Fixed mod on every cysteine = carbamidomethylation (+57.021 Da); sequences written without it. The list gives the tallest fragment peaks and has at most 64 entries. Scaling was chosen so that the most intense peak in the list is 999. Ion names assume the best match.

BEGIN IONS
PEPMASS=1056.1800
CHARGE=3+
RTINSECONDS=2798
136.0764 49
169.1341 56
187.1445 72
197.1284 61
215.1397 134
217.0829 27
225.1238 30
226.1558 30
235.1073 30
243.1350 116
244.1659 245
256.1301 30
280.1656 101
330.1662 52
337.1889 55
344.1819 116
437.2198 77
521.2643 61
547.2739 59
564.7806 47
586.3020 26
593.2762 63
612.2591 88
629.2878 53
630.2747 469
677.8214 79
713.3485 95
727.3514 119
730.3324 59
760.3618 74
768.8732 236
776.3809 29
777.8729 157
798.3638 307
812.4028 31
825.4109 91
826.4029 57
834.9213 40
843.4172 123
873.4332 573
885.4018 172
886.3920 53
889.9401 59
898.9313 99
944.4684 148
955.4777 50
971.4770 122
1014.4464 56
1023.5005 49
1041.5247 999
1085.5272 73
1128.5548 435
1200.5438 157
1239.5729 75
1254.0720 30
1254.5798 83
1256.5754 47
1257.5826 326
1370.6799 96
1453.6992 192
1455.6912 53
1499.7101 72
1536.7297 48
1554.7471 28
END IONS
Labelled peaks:
y2	244.1659
y5	547.2739
y8	776.3809
y9	873.4332
y9 2+	437.2198
y10	944.4684
y11	1041.5247
y11 2+	521.2643
y12	1128.5548
y12 2+	564.7806
y14	1370.6799
y15	1499.7101
b2	235.1073
b5	593.2762
b6	730.3324
b7	843.4172
b8	971.4770
b9	1085.5272
b10	1200.5438
b11	1257.5826
b11 2+	629.2878
b12 2+	677.8214
b13	1453.6992
b13 2+	727.3514
b14	1554.7471
b14 2+	777.8729
b16 2+	898.9313
b17 2+	955.4777
y2-H2O	226.1558
y11-H2O	1023.5005
b7-H2O	825.4109
b7-NH3	826.4029
b11-H2O	1239.5729
b14-H2O	1536.7297
b14-H2O 2+	768.8732
b16-H2O 2+	889.9401
int. PV-CO	169.1341
int. TI-CO	187.1445
int. PV	197.1284
int. TI	215.1397
int. ES	217.0829
int. IE-H2O	225.1238
int. IE	243.1350
int. SPA	256.1301
int. LES	330.1662
int. TIE	344.1819
immonium Y	136.0764
Candidate peptides:
- AYMQVHIQNDGPVTIELESPAPGTATSDPK [0.90]
Elemental formula: C137H216N36O48S
Mass error: -3.4 ppm
Protein: D-aminoacyl-tRNA deacylase 1 (DTD1, Q8TEA8)
Measured neutral mass: 3165.518 Da
Stretches of unproven order: A1-Y2, M3-V5, G23-A25, T26-D28, P29-K30

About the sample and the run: The sample was obtained from Homo sapiens. The data were collected using HCD fragmentation.